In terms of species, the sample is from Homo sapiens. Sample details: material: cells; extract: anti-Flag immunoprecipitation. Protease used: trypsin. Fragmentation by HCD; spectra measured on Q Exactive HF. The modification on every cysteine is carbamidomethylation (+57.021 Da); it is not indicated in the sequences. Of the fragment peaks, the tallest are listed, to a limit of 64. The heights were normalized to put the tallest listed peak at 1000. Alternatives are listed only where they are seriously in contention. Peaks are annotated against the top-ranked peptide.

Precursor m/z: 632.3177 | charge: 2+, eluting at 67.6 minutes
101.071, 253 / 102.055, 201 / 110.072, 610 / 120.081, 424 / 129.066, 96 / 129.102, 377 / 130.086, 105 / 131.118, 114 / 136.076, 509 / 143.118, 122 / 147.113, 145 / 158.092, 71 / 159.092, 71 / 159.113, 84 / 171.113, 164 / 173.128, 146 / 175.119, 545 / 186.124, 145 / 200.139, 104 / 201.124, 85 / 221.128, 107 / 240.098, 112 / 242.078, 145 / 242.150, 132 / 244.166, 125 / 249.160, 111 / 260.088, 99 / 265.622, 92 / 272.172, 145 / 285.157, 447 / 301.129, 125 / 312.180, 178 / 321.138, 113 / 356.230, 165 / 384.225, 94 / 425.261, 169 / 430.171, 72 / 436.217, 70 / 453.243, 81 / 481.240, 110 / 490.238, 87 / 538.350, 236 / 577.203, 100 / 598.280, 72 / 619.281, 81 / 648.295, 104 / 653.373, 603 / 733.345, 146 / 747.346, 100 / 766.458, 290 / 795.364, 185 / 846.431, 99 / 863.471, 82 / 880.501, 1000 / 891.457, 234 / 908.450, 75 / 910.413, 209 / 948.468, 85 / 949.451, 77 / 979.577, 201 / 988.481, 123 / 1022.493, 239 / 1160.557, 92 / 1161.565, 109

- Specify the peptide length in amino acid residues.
  The peptide is 11 residues long.

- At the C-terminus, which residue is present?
  Arginine (R).

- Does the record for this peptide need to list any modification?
  No modification to report.

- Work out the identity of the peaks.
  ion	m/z
y1	175.119
y6	648.295
y7	795.364
y8	908.450
y9	1022.493
b2	242.150
y1-NH3	158.092
imm Q	101.071
imm F	120.081

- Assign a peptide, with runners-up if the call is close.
  LQNLFVDDSGR (firm, 99%)

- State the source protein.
  Tetratricopeptide repeat protein 27 (TTC27, Q6P3X3), residues 217 to 227.

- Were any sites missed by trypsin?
  None.